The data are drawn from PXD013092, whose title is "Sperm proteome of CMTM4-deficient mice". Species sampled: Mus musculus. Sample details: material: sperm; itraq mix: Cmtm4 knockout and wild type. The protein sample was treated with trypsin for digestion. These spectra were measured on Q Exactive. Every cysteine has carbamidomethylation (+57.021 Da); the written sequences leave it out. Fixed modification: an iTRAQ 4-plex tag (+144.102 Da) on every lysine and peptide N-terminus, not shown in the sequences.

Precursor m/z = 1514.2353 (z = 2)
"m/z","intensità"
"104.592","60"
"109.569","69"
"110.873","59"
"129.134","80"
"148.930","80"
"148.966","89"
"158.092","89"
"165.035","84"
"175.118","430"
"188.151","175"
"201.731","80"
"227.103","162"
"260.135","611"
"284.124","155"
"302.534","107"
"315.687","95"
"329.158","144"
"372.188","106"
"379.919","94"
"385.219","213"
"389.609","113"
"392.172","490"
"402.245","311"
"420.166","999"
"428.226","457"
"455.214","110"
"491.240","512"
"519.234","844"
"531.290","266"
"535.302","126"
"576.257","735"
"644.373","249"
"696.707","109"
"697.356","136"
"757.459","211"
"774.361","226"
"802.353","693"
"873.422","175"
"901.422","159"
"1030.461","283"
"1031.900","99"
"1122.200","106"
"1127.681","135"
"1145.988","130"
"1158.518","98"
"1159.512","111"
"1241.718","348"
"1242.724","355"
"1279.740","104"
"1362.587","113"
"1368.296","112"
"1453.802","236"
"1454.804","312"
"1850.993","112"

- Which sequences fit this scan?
  DCVGPEVEQACANPDNGSIILLENLR (prob. 99%)

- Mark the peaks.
  y1 = 175.118 | y3 = 402.245 | y4 = 531.290 | y5 = 644.373 | y6 = 757.459 | y10 = 1127.681 | y11 = 1241.718 | y13 = 1453.802 | b1 = 260.135 | b2 = 420.166 | b3 = 519.234 | b4 = 576.257 | b6 = 802.353 | b7 = 901.422 | b8 = 1030.461 | b9 = 1158.518 | y1-NH3 = 158.092 | y3-NH3 = 385.219 | a2 = 392.172 | a3 = 491.240 | a6 = 774.361 | a7 = 873.422 | int(PE) = 227.103 | int(GPE) = 284.124 | int(NGSI) = 372.188 | int(PEVE) = 455.214 | b9 isotope = 1159.512 | y11 isotope = 1242.724 | y13 isotope = 1454.804

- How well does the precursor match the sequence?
  The m/z calculates to 1514.2352, so the error is 0.0 ppm.